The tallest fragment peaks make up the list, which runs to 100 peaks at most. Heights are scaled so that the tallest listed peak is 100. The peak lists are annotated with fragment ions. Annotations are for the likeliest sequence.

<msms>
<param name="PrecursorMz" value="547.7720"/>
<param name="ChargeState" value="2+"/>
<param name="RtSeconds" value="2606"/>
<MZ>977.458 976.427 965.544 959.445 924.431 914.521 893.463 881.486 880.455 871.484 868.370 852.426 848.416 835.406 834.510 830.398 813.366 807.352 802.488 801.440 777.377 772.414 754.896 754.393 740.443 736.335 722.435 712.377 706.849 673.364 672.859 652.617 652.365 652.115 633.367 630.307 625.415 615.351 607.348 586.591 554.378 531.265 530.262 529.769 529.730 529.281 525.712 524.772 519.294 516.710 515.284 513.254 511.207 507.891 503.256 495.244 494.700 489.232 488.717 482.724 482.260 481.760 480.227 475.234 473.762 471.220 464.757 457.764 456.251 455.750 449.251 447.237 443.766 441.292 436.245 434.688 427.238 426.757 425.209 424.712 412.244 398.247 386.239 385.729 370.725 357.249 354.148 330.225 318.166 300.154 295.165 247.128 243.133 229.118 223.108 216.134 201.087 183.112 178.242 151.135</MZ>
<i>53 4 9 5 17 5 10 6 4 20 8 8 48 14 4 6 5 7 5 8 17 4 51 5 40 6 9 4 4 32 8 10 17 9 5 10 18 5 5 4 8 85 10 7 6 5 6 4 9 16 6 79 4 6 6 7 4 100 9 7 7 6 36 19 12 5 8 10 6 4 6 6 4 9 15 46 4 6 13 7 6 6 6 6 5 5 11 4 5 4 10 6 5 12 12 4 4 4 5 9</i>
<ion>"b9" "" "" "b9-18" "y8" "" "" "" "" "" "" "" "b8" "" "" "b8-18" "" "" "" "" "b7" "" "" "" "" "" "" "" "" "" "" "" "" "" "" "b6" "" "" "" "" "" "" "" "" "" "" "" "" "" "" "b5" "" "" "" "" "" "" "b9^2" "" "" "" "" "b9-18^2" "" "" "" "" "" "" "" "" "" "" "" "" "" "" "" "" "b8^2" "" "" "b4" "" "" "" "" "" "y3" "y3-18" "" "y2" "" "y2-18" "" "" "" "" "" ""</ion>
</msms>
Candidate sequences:
1. GLSKEDFAEV, probability 0.99
Molecular formula: C48H75N11O18; Calculated monoisotopic mass: 1093.5292 Da; Mass error: +0.3 ppm; Matched intensity: 27%; Bond coverage: 7 of 9; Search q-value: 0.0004; Protein: Multiple myeloma tumor-associated protein 2 (MMTAG2, Q9BU76); Observed mass: 1093.529 Da

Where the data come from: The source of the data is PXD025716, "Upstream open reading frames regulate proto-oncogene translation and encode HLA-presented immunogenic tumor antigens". The material is from Homo sapiens. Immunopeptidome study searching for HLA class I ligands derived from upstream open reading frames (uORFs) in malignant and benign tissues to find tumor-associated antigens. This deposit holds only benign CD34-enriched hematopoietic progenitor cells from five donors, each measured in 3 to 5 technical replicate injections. Sample details: material: CD34-enriched hematopoietic progenitor cells from mobilized blood; clinical group: benign (no hematological malignancy); extract: HLA class I peptides (W6/32 immunoaffinity); method: nano-LC-MS/MS, Orbitrap Fusion Lumos, CID, positive. The peptides under study were measured in the absence of a protease digestion step. Acquired with CID fragmentation.